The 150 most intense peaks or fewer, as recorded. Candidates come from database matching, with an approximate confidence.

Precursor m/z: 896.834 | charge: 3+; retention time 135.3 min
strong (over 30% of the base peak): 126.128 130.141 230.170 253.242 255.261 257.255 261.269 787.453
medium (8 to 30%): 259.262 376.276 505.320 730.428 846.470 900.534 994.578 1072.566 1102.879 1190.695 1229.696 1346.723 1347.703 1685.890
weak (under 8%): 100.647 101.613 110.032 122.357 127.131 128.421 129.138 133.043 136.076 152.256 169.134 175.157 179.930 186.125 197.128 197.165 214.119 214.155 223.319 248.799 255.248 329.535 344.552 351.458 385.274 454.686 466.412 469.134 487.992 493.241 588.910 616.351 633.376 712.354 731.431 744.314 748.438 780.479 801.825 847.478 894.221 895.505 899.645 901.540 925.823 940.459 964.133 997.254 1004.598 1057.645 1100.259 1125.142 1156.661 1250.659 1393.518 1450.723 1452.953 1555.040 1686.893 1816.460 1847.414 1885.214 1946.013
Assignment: [+42.0106]-MDK[+229.1629]K[+229.1629]PELPEGYLGPQEK[+229.1629]
Probability correct: 0.99
Bond coverage: 9 of 16; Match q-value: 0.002; Measured neutral mass: 2687.480 Da
Ion assignments:
  126.13 tag reporter
  127.13 tag reporter
  129.14 tag reporter
  130.14 tag reporter
  136.08 imm. Y
  230.17 whole tag
  376.28 y1
  505.32 y2
  616.35 y3-17
  633.38 y3
  730.43 y4
  731.43 y4 isotope
  787.45 y5
  900.53 y6
  901.54 y6 isotope
  1229.70 b6
  1346.72 y10
  1685.89 y13
  1686.89 y13 isotope

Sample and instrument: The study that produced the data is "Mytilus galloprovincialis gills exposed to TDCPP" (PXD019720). Source species: Mytilus galloprovincialis. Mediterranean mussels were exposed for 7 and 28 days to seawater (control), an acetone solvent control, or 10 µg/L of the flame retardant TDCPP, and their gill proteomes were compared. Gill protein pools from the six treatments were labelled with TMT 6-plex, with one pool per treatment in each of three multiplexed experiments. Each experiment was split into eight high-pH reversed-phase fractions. The sample: run type: fraction series; material: gills; mixed conditions: control, solvent control (acetone) and TDCPP 10 µg/L at 7 and 28 days; extract: high pH reversed-phase peptide fraction; fraction: fraction 4. The proteins were cleaved with trypsin. The experiment used LTQ Orbitrap Elite as its mass spectrometer.